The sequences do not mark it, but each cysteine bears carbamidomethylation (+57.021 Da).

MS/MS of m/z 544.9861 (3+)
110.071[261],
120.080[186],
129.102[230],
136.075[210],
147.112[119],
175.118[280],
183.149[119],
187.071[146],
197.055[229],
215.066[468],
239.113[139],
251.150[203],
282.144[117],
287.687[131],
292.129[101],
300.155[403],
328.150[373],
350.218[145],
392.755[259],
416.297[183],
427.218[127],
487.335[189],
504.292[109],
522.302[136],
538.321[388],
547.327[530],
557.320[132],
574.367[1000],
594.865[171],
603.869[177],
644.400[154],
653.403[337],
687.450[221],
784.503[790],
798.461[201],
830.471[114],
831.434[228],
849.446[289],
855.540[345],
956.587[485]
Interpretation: [+42.0106]-DGIVIHTAPISALKR 85%
Elemental formula: C73H125N21O21; Calculated mass: 1631.9359 Da; Precursor mass error: +0.4 ppm; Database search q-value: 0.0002; Protein match: Translation initiation factor IF-2 (infB, A0A2D3LIT6); Location: 907-921; Measured neutral mass: 1631.936 Da; Residues the ladder does not order: D1-G2, L13-K14
Fragment assignments:
110.071[261] "immonium H",
120.080[186] "?",
129.102[230] "?",
136.075[210] "?",
147.112[119] "?",
175.118[280] "y1",
183.149[119] "?",
187.071[146] "a2",
197.055[229] "b2-H2O",
215.066[468] "b2",
239.113[139] "HT internal",
251.150[203] "IH internal",
282.144[117] "?",
287.687[131] "y5++",
292.129[101] "?",
300.155[403] "a3",
328.150[373] "b3",
350.218[145] "VIH internal",
392.755[259] "y7++",
416.297[183] "y3",
427.218[127] "b4",
487.335[189] "y4",
504.292[109] "?",
522.302[136] "?",
538.321[388] "y10-H2O++",
547.327[530] "y10++",
557.320[132] "?",
574.367[1000] "y5",
594.865[171] "y11-H2O++",
603.869[177] "y11++",
644.400[154] "y12-H2O++",
653.403[337] "y12++",
687.450[221] "y6",
784.503[790] "y7",
798.461[201] "?",
830.471[114] "?",
831.434[228] "b8-H2O",
849.446[289] "b8",
855.540[345] "y8",
956.587[485] "y9"

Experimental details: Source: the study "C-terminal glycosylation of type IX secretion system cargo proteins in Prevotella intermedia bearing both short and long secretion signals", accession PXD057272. Derived from Prevotella intermedia ATCC 25611 = DSM 20706. Sample details: strain: ATCC 25611; medium: brain-heart infusion and tryptic soy broth with hemin, vitamin K and cysteine; time: 24 h growth. Digestion enzyme: trypsin. Spectrometer: Orbitrap Fusion Lumos.